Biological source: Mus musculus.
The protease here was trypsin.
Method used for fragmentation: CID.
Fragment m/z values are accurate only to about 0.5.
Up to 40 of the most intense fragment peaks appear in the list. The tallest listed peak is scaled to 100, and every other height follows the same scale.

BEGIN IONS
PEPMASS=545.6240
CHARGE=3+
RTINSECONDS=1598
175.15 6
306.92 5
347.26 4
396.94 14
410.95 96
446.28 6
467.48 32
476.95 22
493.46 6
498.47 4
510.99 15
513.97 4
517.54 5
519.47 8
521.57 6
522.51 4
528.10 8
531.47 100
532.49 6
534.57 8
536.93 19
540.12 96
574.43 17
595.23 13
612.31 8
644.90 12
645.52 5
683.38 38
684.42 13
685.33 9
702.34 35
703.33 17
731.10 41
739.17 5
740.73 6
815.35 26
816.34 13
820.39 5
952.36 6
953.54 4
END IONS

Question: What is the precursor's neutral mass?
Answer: 1633.850 Da, obtained as 3 × (m/z − 1.00728).

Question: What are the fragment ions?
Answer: 531.47 -> b8++, 410.95 -> b6++, 731.10 -> b12++, 683.38 -> b5, 702.34 -> y6, 467.48 -> b7++, 815.35 -> y7, 476.95 -> y8++, 703.33 -> y6 M+1, 574.43 -> y5, 816.34 -> y7 M+1, 595.23 -> b9++ or b4-NH3, 684.42 -> b5 M+1, 644.90 -> b10++, 612.31 -> b4, 446.28 -> y4, 175.15 -> y1, 952.36 -> y8, 820.39 -> b6, 347.26 -> y3, 953.54 -> y8 M+1, 498.47 -> b3

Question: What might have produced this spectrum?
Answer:
1. [TMT6plex]-GPNNAHIQQVGDR (0.99)

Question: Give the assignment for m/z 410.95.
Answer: It is b6++ at m/z 410.95: the first 6 residues (GPNNAH), charge 2+.